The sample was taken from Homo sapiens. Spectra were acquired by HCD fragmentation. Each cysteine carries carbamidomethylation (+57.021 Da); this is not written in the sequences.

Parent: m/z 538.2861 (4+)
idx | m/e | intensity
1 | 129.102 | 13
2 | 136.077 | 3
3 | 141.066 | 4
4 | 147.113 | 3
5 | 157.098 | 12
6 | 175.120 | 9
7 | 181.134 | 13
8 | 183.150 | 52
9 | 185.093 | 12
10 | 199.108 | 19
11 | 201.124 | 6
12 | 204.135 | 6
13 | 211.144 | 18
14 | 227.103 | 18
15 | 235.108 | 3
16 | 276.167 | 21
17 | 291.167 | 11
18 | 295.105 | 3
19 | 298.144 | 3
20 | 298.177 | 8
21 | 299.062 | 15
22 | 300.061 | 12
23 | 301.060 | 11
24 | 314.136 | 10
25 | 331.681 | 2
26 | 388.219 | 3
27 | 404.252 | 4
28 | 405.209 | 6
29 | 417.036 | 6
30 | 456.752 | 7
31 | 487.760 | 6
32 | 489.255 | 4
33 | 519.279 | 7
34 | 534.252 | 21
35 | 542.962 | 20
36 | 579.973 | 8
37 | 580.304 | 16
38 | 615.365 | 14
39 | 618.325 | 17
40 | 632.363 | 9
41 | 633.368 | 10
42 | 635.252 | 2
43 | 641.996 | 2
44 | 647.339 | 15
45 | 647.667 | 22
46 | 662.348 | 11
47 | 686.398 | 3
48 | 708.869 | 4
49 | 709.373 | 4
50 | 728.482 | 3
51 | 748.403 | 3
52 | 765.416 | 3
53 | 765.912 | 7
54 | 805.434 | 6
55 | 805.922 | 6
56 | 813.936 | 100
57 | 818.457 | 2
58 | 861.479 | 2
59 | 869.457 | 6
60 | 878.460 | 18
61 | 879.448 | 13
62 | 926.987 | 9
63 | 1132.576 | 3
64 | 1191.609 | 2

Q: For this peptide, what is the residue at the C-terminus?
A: R (arginine).

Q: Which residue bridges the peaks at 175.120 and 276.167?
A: Observed 101.047, residue mass 101.048, matched to threonine (T).

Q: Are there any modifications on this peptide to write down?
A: No modification to report.

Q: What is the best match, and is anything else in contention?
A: PISPEPLQRPEMLKEETR (confidence 0.99)

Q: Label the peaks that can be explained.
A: 175.120 y1 | 276.167 y2 | 405.209 y3 | 534.252 y4 | 662.348 y5 | 331.681 y5++ | 388.219 y6++ | 1132.576 y9 | 708.869 y11++ | 765.416 y12++ | 813.936 y13++ | 542.962 y13+++ | 878.460 y14++ | 926.987 y15++ | 618.325 y15+++ | 647.339 y16+++ | 211.144 b2 | 298.177 b3 | 805.434 y13-NH3++ | 869.457 y14-H2O++ | 183.150 a2 | 157.098 int. SP-CO | 185.093 int. SP | 199.108 int. PE-CO | 201.124 int. IS | 227.103 int. PE | 314.136 int. SPE | 709.373 y11++ isotope

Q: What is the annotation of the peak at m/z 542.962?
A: What appears at m/z 542.962 is y13+++, namely the last 13 residues (PLQRPEMLKEETR), charge 3+.

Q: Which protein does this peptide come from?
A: CUE domain-containing protein 2 (CUEDC2, Q9H467), residues 108 to 125.

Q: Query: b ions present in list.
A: b2 and b3.

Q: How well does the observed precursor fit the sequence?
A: -2.2 ppm, based on a calculated m/z of 538.2873.